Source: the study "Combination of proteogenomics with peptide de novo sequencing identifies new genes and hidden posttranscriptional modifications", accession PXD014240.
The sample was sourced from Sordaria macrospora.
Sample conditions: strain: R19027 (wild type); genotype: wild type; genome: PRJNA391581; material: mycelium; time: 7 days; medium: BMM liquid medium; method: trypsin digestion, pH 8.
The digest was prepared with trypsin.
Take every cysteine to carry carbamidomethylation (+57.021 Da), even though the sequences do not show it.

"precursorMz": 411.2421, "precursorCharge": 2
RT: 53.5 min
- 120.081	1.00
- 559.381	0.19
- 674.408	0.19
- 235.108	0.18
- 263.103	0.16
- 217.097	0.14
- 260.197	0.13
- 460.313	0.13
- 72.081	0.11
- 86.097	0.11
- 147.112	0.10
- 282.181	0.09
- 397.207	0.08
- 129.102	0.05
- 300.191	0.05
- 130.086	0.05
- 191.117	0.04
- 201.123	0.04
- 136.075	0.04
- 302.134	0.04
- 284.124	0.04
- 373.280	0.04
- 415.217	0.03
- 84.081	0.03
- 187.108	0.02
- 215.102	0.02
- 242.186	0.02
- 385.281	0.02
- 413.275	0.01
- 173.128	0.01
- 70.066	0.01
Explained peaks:
immonium V 72.081
immonium K-NH3 84.081
immonium L/I 86.097
immonium F 120.081
y1-H2O 129.102
y1-NH3 130.086
y1 147.112
internal SL-CO 173.128
internal VS 187.108
internal SL 201.123
internal DV 215.102
a2 235.108
y2-H2O 242.186
y2 260.197
b2 263.103
internal VSL-H2O 282.181
internal DVS-H2O 284.124
internal VSL 300.191
internal DVS 302.134
y3 373.280
internal VSLL 413.275
internal DVSL 415.217
y4 460.313
y5 559.381
y6 674.408
Interpretation: FDVSLLK (confidence 0.99)
Molecular formula: C39H64N8O11
Theoretical neutral mass: 820.4695 Da
Error: +0.2 ppm
Intensity explained: 89%
Bonds covered: 6 of 6
Taxon: Sordaria macrospora
Measured neutral mass: 820.470 Da
Order not shown by the fragments: none